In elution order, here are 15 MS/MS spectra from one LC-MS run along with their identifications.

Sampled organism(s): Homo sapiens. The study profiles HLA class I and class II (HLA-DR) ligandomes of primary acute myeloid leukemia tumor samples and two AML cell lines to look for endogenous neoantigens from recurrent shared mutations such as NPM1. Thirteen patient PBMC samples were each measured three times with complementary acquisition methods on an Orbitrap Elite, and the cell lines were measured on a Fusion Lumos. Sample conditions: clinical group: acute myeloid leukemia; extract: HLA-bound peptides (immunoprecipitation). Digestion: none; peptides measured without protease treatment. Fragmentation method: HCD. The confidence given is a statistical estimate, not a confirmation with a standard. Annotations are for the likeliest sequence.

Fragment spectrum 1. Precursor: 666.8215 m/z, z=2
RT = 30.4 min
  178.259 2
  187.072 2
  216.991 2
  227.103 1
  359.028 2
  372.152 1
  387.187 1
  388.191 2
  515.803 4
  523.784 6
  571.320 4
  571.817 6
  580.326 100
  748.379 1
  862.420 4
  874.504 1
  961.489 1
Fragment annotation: 862.420 is y8, 187.072 is b2, 372.152 is b4, 748.379 is y7, 961.489 is y9
ID: DAANVNAKDMAGR
Probability: 0.90
Alternatives: none found
Modified residues: none
Molecular formula: C52H89N19O20S
Bond coverage: 4 of 12
Species: Homo sapiens
Observed mass: 1331.628 Da

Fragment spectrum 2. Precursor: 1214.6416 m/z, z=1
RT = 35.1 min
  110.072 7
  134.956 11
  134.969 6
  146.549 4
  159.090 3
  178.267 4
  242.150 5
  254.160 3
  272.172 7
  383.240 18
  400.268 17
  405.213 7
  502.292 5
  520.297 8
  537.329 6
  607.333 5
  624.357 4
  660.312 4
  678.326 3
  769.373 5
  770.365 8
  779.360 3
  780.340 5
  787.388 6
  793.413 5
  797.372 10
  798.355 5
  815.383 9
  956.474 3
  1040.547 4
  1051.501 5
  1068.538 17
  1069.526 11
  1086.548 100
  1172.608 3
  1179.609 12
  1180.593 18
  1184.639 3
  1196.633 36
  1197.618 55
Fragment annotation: 1197.618 is parent-NH3, 1196.633 is parent-H2O, 400.268 is y3, 1068.538 is b8, 797.372 is b6-H2O, 815.383 is b6, 520.297 is y4-NH3, 405.213 is b3, 110.072 is immonium H, 787.388 is a6, 537.329 is y4, 607.333 is y5-NH3, 242.150 is b2, 798.355 is b6-NH3, 793.413 is y6-NH3, 1040.547 is a8, 660.312 is b5-H2O, 624.357 is y5, 678.326 is b5, 956.474 is y7-NH3, 159.090 is immonium W, 254.160 is int. PR
ID: QLYWSHPRK
Probability: 0.99
Alternatives: none found
Modified residues: none
Molecular formula: C57H83N17O13
Bond coverage: 6 of 8
Species: Homo sapiens
Observed mass: 1213.634 Da

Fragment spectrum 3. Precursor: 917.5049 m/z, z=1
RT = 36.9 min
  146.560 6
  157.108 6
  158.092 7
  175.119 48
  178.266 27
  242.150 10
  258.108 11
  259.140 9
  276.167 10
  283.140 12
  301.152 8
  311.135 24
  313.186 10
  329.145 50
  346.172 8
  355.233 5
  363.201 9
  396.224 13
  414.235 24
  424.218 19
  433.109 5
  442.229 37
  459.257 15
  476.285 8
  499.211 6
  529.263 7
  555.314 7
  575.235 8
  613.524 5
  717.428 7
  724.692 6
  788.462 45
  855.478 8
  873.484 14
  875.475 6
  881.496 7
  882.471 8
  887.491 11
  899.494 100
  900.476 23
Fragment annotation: 899.494 is parent-H2O, 329.145 is b4, 175.119 is y1, 788.462 is y8, 442.229 is b5, 414.235 is a5, 311.135 is b4-H2O, 900.476 is parent-NH3, 424.218 is b5-H2O, 459.257 is y4-NH3, 258.108 is b3, 313.186 is int. AGAI, 242.150 is int. GAI, 276.167 is y2, 363.201 is y3, 301.152 is a4, 476.285 is y4, 717.428 is y7, 555.314 is b6, 157.108 is y1-H2O, 355.233 is int. GAII
ID: EAGAIISTR
Probability: 0.99
Alternatives: none found
Modified residues: none
Molecular formula: C38H68N12O14
Bond coverage: 8 of 8
Observed mass: 916.498 Da

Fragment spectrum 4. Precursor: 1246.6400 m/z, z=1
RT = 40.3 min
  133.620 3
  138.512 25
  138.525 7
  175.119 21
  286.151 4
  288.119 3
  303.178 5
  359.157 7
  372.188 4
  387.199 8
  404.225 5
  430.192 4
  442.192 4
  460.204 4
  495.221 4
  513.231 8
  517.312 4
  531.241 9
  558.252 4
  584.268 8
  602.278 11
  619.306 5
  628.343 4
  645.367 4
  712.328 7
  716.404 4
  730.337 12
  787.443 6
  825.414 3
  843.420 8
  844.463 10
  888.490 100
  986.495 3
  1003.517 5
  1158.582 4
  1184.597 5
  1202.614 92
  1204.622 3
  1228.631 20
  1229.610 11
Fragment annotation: 888.490 is y8, 175.119 is y1, 1228.631 is parent-H2O, 730.337 is b8, 1229.610 is parent-NH3, 602.278 is b7, 531.241 is b6, 584.268 is b7-H2O, 513.231 is b6-H2O, 843.420 is b9, 359.157 is b4, 712.328 is b8-H2O, 787.443 is y7, 404.225 is y3, 1003.517 is y9, 303.178 is y2, 460.204 is b5, 517.312 is y4, 645.367 is y5, 716.404 is y6, 372.188 is int. TAAQ, 825.414 is b9-H2O, 986.495 is y9-NH3, 288.119 is int. ADT
ID: TAADTAAQITQR
Probability: 0.99
Alternatives: none found
Modified residues: none
Molecular formula: C50H87N17O20
Bond coverage: 9 of 11
Observed mass: 1245.633 Da

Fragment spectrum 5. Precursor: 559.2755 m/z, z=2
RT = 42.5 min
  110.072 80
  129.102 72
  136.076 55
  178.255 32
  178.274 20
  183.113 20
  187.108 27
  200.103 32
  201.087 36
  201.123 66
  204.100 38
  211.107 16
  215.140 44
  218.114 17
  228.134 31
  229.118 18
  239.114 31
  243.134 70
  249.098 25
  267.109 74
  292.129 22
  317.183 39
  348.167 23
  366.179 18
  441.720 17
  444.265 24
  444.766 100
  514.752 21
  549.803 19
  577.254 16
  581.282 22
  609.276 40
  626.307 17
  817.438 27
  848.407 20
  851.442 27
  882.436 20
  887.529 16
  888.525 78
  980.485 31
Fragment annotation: 110.072 is immonium H, 267.109 is b2, 136.076 is immonium Y, 609.276 is b5, 201.087 is y2-NH3, 200.103 is y2-H2O, 980.485 is y8, 239.114 is a2, 851.442 is y7, 249.098 is b2-H2O, 348.167 is b3-H2O, 581.282 is a5, 514.752 is b8++, 366.179 is b3, 218.114 is y2, 441.720 is b7-H2O++
ID: HEVGWKYQA
Probability: 0.99
Alternatives: none found
Modified residues: none
Molecular formula: C52H72N14O14
Bond coverage: 6 of 8
Species: Homo sapiens
Observed mass: 1116.536 Da

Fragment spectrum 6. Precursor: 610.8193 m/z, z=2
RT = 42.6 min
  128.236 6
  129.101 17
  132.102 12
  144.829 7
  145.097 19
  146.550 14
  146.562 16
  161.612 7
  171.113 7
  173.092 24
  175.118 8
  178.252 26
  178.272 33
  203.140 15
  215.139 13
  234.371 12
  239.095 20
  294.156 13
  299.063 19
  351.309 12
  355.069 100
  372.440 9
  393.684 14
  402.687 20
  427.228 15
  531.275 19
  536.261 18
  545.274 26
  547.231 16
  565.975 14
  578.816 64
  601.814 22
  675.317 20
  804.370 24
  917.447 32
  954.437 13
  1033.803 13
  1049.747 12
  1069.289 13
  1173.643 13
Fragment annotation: 917.447 is b7, 545.274 is b9++, 804.370 is b6, 601.814 is parent-H2O++, 402.687 is b6++, 547.231 is b4, 203.140 is y2, 393.684 is b6-H2O++, 132.102 is y1
ID: DRM[Oxidation]QKEITAL
Probability: 0.99
Alternatives: none found
Modified residues: oxidation on M3
Molecular formula: C50H89N15O18S
Bond coverage: 5 of 9
Observed mass: 1219.624 Da

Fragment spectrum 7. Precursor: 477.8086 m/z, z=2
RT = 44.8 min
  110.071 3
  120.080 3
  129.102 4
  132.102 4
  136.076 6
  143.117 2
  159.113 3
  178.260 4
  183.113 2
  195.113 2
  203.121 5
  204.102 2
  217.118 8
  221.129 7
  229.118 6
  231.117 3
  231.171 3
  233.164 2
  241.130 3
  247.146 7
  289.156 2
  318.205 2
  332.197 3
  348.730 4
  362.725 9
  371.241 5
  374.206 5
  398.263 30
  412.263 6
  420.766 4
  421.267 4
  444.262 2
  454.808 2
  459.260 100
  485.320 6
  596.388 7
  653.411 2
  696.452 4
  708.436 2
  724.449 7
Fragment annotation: 362.725 is b7++, 724.449 is b7, 596.388 is b5, 412.263 is b8++, 371.241 is b3, 696.452 is a7, 132.102 is y1, 231.171 is y2, 241.130 is b2-NH3, 318.205 is b6-H2O++, 653.411 is b6
ID: TRLPKGAVL
Probability: 0.99
Alternatives: none found
Modified residues: none
Molecular formula: C43H79N13O11
Bond coverage: 5 of 8
Species: Homo sapiens
Observed mass: 953.603 Da

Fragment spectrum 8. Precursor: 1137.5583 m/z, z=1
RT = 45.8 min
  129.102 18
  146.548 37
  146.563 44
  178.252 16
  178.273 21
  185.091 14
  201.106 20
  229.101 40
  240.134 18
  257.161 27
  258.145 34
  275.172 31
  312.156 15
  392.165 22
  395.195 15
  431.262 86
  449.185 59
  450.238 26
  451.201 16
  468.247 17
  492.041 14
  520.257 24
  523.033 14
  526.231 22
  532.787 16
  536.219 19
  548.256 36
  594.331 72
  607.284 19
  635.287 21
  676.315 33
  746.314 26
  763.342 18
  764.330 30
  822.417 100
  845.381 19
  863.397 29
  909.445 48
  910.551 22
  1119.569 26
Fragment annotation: 822.417 is y7, 431.262 is y4, 594.331 is y5, 449.185 is int. PMYG, 909.445 is y8, 229.101 is int. PM, 548.256 is int. PMYGV, 676.315 is int. PMYGVQ, 275.172 is y2, 764.330 is b7, 863.397 is b8, 257.161 is y2-H2O, 746.314 is b7-H2O, 526.231 is b5-H2O, 392.165 is int. PMY, 201.106 is int. PM-CO, 845.381 is b8-H2O, 129.102 is y1-H2O, 451.201 is int. MYGV, 185.091 is int. SP
ID: EVSPMYGVQK
Probability: 0.99
Alternatives: none found
Modified residues: none
Molecular formula: C50H80N12O16S
Bond coverage: 6 of 9
Species: Homo sapiens
Observed mass: 1136.551 Da

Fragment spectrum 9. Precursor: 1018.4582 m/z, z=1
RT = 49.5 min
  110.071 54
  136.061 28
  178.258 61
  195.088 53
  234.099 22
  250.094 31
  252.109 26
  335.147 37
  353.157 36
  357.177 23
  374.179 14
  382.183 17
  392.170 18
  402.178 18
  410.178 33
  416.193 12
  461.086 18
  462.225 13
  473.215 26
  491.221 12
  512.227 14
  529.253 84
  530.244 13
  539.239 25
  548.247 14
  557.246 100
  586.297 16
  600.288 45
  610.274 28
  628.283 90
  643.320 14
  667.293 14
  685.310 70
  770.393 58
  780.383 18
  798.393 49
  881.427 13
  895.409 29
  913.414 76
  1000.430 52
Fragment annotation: 557.246 is b6, 628.283 is b7, 529.253 is a6, 913.414 is b10, 685.310 is b8, 770.393 is a9, 110.071 is immonium H, 195.088 is b2, 798.393 is b9, 600.288 is a7, 353.157 is b4, 410.178 is b5, 895.409 is b10-H2O, 610.274 is b7-H2O, 252.109 is b3, 539.239 is b6-H2O, 357.177 is int. AGID, 392.170 is b5-H2O, 780.383 is b9-H2O, 382.183 is a5, 667.293 is b8-H2O
ID: HGGTGFAGIDS
Probability: 0.99
Alternatives: none found
Modified residues: none
Molecular formula: C43H63N13O16
Bond coverage: 9 of 10
Species: Homo sapiens
Observed mass: 1017.451 Da

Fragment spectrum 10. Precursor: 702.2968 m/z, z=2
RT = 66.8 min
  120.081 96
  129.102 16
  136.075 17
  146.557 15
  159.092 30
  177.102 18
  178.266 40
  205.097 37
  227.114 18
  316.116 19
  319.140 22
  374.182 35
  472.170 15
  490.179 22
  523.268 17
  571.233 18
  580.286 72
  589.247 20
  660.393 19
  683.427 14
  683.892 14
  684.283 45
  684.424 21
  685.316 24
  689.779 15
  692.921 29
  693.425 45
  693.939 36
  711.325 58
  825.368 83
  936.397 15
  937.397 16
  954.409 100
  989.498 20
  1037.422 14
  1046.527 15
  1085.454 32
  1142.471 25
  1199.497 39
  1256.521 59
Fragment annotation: 954.409 is y9, 120.081 is immonium F, 825.368 is y8, 580.286 is y6, 1256.521 is y13, 711.325 is y7, 1199.497 is y12, 205.097 is b2, 1085.454 is y10, 1142.471 is y11, 319.140 is b4, 177.102 is a2, 523.268 is y5, 937.397 is y9-H2O M+1, 936.397 is y9-H2O, 1037.422 is b10
ID: FGGGMENMGRFGSG
Probability: 0.99
Alternatives: none found
Modified residues: none
Molecular formula: C58H86N18O19S2
Bond coverage: 10 of 13
Species: Homo sapiens
Observed mass: 1402.579 Da

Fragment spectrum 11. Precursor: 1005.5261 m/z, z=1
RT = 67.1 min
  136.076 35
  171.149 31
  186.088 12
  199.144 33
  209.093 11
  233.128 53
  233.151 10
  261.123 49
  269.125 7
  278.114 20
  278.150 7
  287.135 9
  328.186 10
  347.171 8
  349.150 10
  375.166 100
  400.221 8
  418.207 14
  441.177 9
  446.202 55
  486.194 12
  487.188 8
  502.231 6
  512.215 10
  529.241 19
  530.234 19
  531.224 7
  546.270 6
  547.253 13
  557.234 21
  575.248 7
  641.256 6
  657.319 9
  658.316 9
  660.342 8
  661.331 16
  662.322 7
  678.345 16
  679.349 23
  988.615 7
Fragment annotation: 375.166 is int. PYN, 446.202 is int. PYNA, 136.076 is immonium Y, 199.144 is b2, 171.149 is a2, 678.345 is y6, 661.331 is y6-NH3, 547.253 is int. PYNAT, 328.186 is b3, 233.151 is y2, 349.150 is int. YNA, 287.135 is int. NAT, 400.221 is y4-H2O, 660.342 is y6-H2O, 269.125 is int. NAT-H2O
ID: VVEPYNATL
Probability: 0.90
Alternatives: none found
Modified residues: none
Molecular formula: C46H72N10O15
Bond coverage: 3 of 8
Observed mass: 1004.519 Da

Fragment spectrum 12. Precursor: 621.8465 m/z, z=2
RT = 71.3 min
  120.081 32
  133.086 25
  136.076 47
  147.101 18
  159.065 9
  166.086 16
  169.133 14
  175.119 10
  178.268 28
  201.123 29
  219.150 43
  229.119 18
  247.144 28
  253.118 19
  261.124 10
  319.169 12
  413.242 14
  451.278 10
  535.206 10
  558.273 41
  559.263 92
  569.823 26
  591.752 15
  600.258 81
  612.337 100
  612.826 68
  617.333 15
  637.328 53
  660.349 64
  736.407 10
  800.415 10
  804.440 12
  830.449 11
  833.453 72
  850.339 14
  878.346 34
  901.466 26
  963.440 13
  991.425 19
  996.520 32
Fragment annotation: 660.349 is y5, 136.076 is immonium Y, 201.123 is a2, 229.119 is b2, 413.242 is b4, 830.449 is y7, 175.119 is y1
ID: DIIAAVPPQYR
Probability: 0.90
Alternatives: none found
Modified residues: none
Molecular formula: C57H91N15O16
Bond coverage: 4 of 10
Species: Homo sapiens
Observed mass: 1241.678 Da

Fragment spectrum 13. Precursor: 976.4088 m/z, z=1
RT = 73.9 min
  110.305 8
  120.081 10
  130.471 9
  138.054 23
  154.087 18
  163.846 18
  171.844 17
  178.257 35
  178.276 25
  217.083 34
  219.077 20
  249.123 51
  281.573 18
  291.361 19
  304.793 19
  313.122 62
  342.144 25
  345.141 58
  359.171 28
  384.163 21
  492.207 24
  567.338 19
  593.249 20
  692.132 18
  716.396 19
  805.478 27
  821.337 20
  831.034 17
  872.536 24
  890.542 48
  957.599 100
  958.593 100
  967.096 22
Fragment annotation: 313.122 is y2, 345.141 is b3, 249.123 is y2-CH4SO, 217.083 is b2, 492.207 is b4, 384.163 is y3, 593.249 is b5, 120.081 is immonium F
ID: SEQFTAM[Oxidation]F
Probability: 0.99
Alternatives: none found
Modified residues: oxidation on M7
Molecular formula: C43H61N9O15S
Bond coverage: 5 of 7
Observed mass: 975.402 Da

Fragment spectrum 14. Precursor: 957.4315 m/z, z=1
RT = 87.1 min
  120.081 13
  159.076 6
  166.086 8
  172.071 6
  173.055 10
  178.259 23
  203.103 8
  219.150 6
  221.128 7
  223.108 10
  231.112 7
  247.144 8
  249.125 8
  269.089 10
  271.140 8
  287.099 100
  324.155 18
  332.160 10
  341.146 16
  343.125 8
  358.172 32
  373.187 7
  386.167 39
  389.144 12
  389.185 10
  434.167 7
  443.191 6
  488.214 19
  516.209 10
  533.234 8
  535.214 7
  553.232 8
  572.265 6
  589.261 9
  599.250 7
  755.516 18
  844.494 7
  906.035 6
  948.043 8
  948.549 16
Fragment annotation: 287.099 is b3, 386.167 is b4, 358.172 is a4, 324.155 is y3, 120.081 is immonium F, 223.108 is y2, 516.209 is b5-NH3, 173.055 is b2, 533.234 is b5, 166.086 is y1, 249.125 is int. FT, 247.144 is int. VF, 271.140 is int. GNV, 203.103 is int. TT, 231.112 is int. FT-H2O, 221.128 is int. FT-CO, 572.265 is y5, 219.150 is int. VF-CO, 159.076 is int. TG, 172.071 is int. GN
ID: DGNVFTTGF
Probability: 0.99
Alternatives: none found
Modified residues: none
Molecular formula: C43H60N10O15
Bond coverage: 7 of 8
Species: Homo sapiens
Observed mass: 956.424 Da

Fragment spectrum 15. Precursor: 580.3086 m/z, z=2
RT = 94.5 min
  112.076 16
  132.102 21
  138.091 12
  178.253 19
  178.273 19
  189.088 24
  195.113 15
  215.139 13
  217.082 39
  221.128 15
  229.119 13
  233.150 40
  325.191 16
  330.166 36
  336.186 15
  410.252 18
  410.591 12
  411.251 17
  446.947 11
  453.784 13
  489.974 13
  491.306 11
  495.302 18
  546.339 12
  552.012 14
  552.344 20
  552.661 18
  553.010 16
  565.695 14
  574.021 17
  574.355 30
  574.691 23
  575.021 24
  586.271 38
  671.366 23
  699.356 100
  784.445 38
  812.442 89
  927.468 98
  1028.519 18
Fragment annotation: 699.356 is b5, 927.468 is b7, 812.442 is b6, 233.150 is y2, 217.082 is int. DT, 784.445 is a6, 586.271 is b4, 330.166 is y3-H2O, 189.088 is int. DT-CO, 671.366 is a5, 132.102 is y1, 1028.519 is b8, 229.119 is int. ID, 215.139 is y2-H2O
ID: DRQWLIDTL
Probability: 0.99
Alternatives: none found
Modified residues: none
Molecular formula: C52H82N14O16
Bond coverage: 5 of 8
Species: Homo sapiens
Observed mass: 1158.603 Da